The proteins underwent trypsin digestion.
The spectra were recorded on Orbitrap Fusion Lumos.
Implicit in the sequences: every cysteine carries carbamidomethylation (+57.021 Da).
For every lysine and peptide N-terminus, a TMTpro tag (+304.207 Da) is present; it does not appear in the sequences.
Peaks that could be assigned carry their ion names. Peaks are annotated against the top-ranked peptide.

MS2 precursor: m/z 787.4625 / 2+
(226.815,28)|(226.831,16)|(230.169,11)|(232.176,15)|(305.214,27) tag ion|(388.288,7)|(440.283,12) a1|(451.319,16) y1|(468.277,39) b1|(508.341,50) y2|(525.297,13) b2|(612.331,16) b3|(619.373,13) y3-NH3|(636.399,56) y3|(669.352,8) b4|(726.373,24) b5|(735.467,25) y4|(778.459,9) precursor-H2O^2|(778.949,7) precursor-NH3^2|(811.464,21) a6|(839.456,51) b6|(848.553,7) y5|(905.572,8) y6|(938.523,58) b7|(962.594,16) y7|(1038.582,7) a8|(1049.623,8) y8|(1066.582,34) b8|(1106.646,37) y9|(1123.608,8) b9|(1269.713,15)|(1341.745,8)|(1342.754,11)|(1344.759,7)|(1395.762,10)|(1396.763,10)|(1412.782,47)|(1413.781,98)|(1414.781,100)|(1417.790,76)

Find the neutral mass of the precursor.
A neutral mass of 1572.910 Da follows from (m/z − 1.00728) × 2.

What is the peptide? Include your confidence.
YGSGGLVQGK [99%]

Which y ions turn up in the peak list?
y1, y2, y3, y4, y5, y6, y7, y8 and y9.

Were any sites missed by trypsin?
None were missed.

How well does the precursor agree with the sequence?
The m/z should be 787.4633 in theory, so the error is -1.0 ppm.